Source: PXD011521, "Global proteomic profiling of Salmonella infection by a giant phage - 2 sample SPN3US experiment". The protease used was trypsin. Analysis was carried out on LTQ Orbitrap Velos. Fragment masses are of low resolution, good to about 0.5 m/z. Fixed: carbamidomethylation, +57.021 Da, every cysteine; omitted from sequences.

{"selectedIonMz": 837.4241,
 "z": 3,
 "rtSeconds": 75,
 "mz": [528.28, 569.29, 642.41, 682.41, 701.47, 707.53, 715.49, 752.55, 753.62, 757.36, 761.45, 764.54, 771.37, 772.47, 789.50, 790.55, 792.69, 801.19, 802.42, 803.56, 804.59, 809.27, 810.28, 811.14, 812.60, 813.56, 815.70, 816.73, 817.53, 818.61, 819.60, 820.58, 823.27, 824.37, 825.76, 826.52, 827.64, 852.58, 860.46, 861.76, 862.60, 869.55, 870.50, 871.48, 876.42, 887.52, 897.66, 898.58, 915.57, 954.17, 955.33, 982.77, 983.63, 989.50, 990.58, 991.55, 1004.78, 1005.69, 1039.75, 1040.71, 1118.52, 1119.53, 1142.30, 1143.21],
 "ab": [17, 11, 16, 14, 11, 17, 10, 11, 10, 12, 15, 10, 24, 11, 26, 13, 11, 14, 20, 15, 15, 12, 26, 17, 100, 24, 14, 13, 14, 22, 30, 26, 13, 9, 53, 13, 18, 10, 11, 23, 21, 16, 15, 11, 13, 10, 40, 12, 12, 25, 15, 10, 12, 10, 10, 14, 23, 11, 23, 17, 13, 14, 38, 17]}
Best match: QVGM[+15.9949]ATLAVPIHSAEEAFNPNAVK [high, 99%]
Molecular formula: C110H176N30O35S
Calculated monoisotopic mass: 2509.2635 Da
Bond coverage: 12 of 23
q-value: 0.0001
Observed mass: 2509.250 Da
Stretches of unproven order: Q1-V2, G3-A5, A8-V9, P10-I11, H12-A14, P20-K24
What each peak is:
mz,ion
528.28,y5
642.41,y6
707.53,y13^2
761.45,b15^2
771.37,b8-NH3 or y7-H2O
789.50,y7
790.55,y7+i
812.60,y15^2
825.76,b16^2
860.46,y8
887.52,b9
897.66,y17^2
954.17,y18^2
989.50,y9
1004.78,y19^2
1118.52,y10
1142.30,y22^2